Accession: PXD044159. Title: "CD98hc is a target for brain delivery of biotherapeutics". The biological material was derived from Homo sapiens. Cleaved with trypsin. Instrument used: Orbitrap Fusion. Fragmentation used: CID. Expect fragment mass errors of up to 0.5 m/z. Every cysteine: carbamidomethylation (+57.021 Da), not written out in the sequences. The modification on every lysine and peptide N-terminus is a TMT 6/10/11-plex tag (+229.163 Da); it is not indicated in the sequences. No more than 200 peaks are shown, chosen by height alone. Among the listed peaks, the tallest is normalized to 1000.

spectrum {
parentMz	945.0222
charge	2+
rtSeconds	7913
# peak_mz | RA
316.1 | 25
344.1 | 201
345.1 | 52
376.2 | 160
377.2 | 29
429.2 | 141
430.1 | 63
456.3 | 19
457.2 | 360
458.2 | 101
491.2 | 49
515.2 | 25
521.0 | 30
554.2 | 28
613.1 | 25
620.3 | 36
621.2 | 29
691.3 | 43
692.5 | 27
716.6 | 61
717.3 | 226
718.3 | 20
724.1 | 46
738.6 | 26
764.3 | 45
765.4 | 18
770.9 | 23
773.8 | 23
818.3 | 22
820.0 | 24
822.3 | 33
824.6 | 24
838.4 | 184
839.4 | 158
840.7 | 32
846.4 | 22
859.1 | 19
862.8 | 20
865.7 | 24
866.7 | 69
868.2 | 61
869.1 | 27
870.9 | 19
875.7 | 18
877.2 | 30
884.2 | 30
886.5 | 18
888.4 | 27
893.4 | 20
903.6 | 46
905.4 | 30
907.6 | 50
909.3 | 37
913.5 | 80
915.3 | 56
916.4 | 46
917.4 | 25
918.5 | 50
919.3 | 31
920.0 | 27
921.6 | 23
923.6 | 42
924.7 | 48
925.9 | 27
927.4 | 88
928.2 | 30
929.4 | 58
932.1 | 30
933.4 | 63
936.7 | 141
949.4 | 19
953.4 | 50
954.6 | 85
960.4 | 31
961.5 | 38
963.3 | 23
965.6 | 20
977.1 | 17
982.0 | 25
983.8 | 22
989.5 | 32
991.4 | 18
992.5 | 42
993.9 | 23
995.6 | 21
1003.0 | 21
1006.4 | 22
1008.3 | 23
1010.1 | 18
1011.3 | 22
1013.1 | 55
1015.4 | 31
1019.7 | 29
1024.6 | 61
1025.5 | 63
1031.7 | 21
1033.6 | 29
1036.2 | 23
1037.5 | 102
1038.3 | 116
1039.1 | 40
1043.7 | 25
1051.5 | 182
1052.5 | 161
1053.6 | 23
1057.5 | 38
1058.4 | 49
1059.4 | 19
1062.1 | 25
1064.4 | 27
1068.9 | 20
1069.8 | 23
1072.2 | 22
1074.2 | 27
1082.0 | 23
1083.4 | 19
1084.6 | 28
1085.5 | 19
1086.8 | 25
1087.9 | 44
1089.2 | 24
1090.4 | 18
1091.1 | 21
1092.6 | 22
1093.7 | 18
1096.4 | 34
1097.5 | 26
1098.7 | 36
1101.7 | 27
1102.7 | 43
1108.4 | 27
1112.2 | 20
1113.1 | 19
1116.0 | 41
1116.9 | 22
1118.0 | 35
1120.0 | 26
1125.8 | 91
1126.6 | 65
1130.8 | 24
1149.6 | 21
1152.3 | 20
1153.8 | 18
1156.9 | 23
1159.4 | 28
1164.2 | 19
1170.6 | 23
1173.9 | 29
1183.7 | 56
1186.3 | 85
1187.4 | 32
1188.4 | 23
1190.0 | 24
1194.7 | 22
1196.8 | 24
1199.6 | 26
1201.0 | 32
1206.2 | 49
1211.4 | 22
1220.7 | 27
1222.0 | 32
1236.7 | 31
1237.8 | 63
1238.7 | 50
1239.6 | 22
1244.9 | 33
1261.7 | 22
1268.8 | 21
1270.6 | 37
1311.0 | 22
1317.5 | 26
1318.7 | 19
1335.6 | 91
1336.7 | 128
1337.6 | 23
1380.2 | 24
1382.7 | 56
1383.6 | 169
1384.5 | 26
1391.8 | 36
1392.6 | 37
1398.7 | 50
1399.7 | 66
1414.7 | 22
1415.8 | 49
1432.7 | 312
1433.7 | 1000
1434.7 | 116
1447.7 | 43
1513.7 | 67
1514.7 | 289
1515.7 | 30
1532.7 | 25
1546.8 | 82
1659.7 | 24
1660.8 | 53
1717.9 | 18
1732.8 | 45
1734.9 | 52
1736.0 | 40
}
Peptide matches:
1. NLPPLTADFAEDK (very strong, 99%)
PTMs: only the fixed ones
Formula: C80[13C]8H139N17[15N]2O26
Calculated monoisotopic mass: 1888.0348 Da
Share of listed intensity explained: 24%
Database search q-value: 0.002
From protein: Albumin (ALB, P02769)
Peak assignments: 316.1 (a1), 344.1 (b1), 376.2 (y1), 377.2 (y1 isotope), 429.2 (a2), 457.2 (b2), 458.2 (b2 isotope), 491.2 (y2), 620.3 (y3), 691.3 (y4), 717.3 (y11^2), 838.4 (y5), 918.5 (b7-H2O), 919.3 (b7-H2O isotope), 953.4 (y6), 1006.4 (y7-H2O), 1033.6 (b8-H2O), 1051.5 (b8), 1335.6 (y10), 1398.7 (b11), 1414.7 (y11-H2O), 1432.7 (y11), 1513.7 (b12)